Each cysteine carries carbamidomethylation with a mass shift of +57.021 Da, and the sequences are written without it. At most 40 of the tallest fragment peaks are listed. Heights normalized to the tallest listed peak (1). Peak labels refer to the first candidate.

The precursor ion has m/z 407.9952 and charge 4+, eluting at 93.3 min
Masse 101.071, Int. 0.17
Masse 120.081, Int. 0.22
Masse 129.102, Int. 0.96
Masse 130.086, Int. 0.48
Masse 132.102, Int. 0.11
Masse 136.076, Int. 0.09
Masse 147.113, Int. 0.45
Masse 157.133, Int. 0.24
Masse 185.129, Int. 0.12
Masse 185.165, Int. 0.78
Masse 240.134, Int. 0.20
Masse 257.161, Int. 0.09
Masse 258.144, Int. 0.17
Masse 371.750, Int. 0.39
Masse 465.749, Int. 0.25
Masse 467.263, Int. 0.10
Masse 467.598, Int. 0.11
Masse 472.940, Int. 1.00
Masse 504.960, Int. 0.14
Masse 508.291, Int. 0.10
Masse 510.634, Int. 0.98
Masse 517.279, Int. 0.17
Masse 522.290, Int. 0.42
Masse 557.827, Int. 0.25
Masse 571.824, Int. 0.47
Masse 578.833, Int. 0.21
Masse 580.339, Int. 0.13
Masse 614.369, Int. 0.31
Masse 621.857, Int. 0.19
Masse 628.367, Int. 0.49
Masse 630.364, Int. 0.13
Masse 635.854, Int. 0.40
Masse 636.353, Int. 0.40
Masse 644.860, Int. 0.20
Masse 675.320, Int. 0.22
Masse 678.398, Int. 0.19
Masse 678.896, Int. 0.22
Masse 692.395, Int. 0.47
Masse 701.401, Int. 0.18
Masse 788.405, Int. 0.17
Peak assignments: [(147.113, "y1 +K"), (371.750, "y6²⁺"), (472.940, "y13³⁺"), (510.634, "y14³⁺ +I"), (701.401, "b7"), (571.824, "b11²⁺"), (628.367, "b12²⁺ +L"), (129.102, "y1-H2O"), (130.086, "y1-NH3"), (257.161, "y2-H2O"), (258.144, "y2-NH3"), (185.165, "a2"), (101.071, "immonium Q"), (120.081, "immonium F")]
Best match: VIGRGAFGEVRLVQK, almost certain, 99%
Elemental formula: C73H125N23O19
Precursor error: -0.3 ppm
Matched intensity: 55%
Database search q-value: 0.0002
Precursor neutral mass: 1627.952 Da
Order not fixed by the main ion series: G3-F7, G8-E9, V10-R11, V13-Q14

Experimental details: Taxon: Homo sapiens. Conditions of this sample: material: brain; extract: sarkosyl-insoluble fraction; method: label-free LC-MS/MS, Q Exactive Plus. Protein digestion was performed with trypsin. For these spectra the fragmentation method was HCD.